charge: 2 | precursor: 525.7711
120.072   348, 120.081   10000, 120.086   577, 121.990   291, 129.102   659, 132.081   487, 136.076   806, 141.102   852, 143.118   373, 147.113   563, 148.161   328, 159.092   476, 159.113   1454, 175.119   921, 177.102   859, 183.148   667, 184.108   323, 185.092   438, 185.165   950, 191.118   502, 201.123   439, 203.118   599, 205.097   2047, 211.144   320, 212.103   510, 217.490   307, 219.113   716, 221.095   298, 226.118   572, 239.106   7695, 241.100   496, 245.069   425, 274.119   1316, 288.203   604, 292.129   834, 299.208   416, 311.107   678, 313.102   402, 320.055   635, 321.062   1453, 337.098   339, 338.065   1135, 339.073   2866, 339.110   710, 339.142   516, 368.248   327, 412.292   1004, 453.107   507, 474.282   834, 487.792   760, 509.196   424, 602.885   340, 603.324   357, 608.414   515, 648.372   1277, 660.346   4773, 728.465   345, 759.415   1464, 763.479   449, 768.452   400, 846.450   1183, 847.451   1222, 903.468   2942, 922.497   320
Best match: FGSVGEWLR
Assignment confidence: near certain
Alternatives: none close
PTMs: none
Calculated mass: 1049.5294 Da
Precursor error: -1.7 ppm
Share of listed intensity explained: 44%
Backbone bonds with an ion: 8 of 8
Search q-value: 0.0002
Protein match: Ephrin type-B receptor 4 (EPHB4, P54760)
Location: 909-917
Species: Homo sapiens
Fragment annotation: {"175.119": "y1 +R", "288.203": "y2 +L", "474.282": "y3 +W", "603.324": "y4 +E", "660.346": "y5 +G", "759.415": "y6 +V", "846.450": "y7 +S", "903.468": "y8 +G", "205.097": "b2 +FG", "292.129": "b3 +S", "274.119": "b3-H2O", "177.102": "a2", "120.081": "imm F", "159.092": "imm W", "847.451": "y7 iso1"}

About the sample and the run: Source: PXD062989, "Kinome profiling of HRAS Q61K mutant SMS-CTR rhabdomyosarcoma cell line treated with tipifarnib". Species: Homo sapiens. Recorded for this sample: strain: SMS-CTR; material: rhabdomyosarcoma cell line; genotype: HRAS Q61K mutant; extract: multiplexed kinase inhibitor bead enrichment. The proteins had been digested by trypsin. Spectra from Q Exactive HF, fragmentation method HCD.